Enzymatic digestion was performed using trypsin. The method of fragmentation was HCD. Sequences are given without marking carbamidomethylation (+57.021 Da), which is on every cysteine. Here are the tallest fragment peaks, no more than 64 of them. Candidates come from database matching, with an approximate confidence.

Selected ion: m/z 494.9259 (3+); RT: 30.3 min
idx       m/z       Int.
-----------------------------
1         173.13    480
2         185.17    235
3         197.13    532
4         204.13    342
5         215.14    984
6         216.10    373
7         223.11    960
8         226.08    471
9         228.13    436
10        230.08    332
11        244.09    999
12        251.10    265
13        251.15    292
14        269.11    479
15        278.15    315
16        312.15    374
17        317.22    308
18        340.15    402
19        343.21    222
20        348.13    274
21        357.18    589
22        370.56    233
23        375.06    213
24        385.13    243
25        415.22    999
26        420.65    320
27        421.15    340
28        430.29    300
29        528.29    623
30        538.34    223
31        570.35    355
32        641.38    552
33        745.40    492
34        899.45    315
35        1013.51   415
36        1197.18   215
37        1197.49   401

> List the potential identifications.
INELNEEIIHMK (prob. 0.99)

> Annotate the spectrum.
  228.13 b2
  278.15 y2
  340.15 b3-NH3
  357.18 b3
  415.22 y3
  528.29 y4
  641.38 y5
  899.45 y7
  1013.51 y8

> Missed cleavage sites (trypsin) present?
The peptide contains none.